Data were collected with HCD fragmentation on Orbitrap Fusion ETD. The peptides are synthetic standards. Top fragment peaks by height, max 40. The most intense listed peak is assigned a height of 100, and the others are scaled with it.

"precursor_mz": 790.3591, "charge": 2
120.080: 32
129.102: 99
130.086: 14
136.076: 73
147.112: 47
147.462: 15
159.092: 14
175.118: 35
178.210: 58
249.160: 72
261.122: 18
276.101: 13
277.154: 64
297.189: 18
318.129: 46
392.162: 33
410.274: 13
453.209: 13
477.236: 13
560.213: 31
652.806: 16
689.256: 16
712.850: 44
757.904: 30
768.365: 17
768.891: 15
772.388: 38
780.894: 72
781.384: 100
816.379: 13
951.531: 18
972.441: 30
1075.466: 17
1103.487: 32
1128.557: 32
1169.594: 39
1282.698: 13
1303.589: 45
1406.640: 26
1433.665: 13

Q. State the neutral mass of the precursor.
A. From (m/z − 1.00728) × 2 we get 1578.704 Da.

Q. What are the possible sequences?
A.
1. YLEAMAVIEHM[Oxidation]QE, probability 99%

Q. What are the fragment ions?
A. 560.21: y4, 689.26: y5 +E, 972.44: y8 +AVI, 1103.49: y9 +M, 277.15: b2 +YL, 477.24: b4 +EA, 652.81: b11++, 249.16: a2, 136.08: immonium Y

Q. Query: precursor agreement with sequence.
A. The error is -1.4 ppm relative to the theoretical m/z of 790.3602.

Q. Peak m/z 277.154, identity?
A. The peak at m/z 277.154 comes from b2, that is, the first 2 residues (YL), charge 1+.